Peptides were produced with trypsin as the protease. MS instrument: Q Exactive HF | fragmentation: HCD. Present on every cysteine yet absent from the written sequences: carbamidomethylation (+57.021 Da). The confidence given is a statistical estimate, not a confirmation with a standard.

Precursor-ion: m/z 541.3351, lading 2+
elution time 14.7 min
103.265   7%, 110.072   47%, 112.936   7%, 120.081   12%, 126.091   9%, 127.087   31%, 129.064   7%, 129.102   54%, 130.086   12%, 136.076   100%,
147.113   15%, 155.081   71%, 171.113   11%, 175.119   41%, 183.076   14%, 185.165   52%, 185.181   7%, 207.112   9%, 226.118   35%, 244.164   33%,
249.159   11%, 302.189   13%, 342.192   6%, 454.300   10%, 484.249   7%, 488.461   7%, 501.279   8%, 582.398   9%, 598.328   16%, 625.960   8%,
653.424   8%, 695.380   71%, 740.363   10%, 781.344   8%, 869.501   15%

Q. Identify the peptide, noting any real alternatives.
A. LVSEAKPLPK
Confidence: 99%

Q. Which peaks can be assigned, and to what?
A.
129.102: y1-H2O
130.086: y1-NH3
147.113: y1
185.165: a2
244.164: y2
454.300: y4
582.398: y5
653.424: y6
869.501: y8

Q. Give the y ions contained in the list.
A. y1, y2, y4, y5, y6 and y8.

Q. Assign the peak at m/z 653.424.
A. The signal at m/z 653.424 is annotated y6: the last 6 residues (AKPLPK), charge 1+.

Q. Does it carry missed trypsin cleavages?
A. No.

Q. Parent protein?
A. Uncharacterized protein (PHATRDRAFT_42650, B7FP22), residues 127 to 136.